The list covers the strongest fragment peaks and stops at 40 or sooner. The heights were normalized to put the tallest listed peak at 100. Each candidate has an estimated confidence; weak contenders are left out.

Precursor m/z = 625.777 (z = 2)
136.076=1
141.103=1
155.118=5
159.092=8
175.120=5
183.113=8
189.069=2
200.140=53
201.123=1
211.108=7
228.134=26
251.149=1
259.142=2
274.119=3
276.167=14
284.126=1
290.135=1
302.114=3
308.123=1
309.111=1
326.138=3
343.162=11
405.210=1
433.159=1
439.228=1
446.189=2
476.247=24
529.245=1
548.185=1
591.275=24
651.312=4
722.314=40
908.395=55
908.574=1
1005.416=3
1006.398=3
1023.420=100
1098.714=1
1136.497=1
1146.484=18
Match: NLDWMDAETR
ID confidence: secure, 99%
Calculated mass: 1249.5397 Da | Backbone bonds with an ion: 9 of 9 | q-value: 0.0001 | Stretches of unproven order: none
What each peak is:
- Imm-W, 159.092
- y1+, 175.120
- a2+, 200.140
- b2-NH3+, 211.108
- b2+, 228.134
- y2-NH3+, 259.142
- internal-DW-CO, 274.119
- y2+, 276.167
- internal-DW, 302.114
- b3-NH3+, 326.138
- b3+, 343.162
- y3+, 405.210
- y7-NH3++, 446.189
- y4+, 476.247
- b4+, 529.245
- internal-DWMD, 548.185
- y5+, 591.275
- y6+, 722.314
- y7+, 908.395
- y8-H2O+, 1005.416
- y8-NH3+, 1006.398
- y8+, 1023.420
- y9+, 1136.497

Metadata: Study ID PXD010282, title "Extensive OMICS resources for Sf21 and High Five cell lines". The study's record names Spodoptera frugiperda and Trichoplusia ni. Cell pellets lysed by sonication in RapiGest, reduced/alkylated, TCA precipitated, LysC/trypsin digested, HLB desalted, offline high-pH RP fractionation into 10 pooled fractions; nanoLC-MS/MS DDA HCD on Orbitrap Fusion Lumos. Conditions of this sample: strain: High Five; material: cells; extract: tryptic peptides, high pH reversed-phase prefractionated; method: MaxQuant Andromeda peak list, HCD FTMS. The proteins underwent trypsin digestion. Note that fragments of known charge are reported as if singly charged.